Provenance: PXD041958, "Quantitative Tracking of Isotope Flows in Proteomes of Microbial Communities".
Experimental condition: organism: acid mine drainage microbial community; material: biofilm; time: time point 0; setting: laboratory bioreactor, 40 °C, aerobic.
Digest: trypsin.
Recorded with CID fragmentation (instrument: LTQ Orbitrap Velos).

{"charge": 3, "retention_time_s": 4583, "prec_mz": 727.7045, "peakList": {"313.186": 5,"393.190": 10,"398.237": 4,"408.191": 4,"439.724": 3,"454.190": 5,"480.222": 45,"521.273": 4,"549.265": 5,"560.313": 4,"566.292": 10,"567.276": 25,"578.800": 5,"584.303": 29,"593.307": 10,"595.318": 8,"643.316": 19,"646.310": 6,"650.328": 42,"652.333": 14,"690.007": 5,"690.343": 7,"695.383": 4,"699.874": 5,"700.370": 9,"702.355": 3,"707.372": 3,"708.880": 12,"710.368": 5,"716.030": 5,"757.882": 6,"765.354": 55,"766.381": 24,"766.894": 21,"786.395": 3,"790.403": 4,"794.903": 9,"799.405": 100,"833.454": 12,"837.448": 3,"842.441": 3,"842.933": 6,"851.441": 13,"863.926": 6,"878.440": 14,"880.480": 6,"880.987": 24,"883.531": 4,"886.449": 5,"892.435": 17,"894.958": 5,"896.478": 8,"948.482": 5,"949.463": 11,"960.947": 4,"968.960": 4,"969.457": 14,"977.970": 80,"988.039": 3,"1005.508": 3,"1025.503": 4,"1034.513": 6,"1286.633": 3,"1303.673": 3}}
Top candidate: ILGNGEPSKPYFIDGISMSR 99%
Modified residues: none | Monoisotopic mass: 2180.0936 Da | Precursor error: -0.9 ppm | Intensity explained: 84% | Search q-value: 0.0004 | Measured neutral mass: 2180.092 Da
Annotation: 799.405 -> y14^2 | 977.970 -> y18^2 | 765.354 -> y7 | 480.222 -> y4 | 650.328 -> y6 | 584.303 -> b6 | 567.276 -> b6-NH3 | 766.381 -> b14^2 | 643.316 -> y11^2 | 892.435 -> y16^2 | 969.457 -> y18-NH3^2 | 652.333 -> b12^2 | 878.440 -> y8 | 851.441 -> b16^2 | 708.880 -> b13^2 | 949.463 -> y17^2 | 393.190 -> y3 | 593.307 -> y5 | 566.292 -> b6-H2O | 700.370 -> b13-NH3^2 | 794.903 -> b15^2 | 896.478 -> b9 | 690.343 -> y19^3+i | 757.882 -> b14-NH3^2 | 842.933 -> b16-NH3^2 | 1034.513 -> y19^2 | 863.926 -> y15^2 | 578.800 -> b11^2 | 690.007 -> y19^3 | 894.958 -> b17^2 | 699.874 -> b13-H2O^2 | 313.186 -> internal PSK | 886.449 -> b17-NH3^2 | 408.191 -> internal PYF | 790.403 -> y14-H2O^2 | 1025.503 -> y9 | 398.237 -> b4 | 968.960 -> y18-H2O^2 | 521.273 -> internal PYFI | 842.441 -> b16-H2O^2 | 786.395 -> b15-NH3^2 | 1303.673 -> b12 | 1286.633 -> b12-NH3 | 439.724 -> y8^2 | 707.372 -> y12^2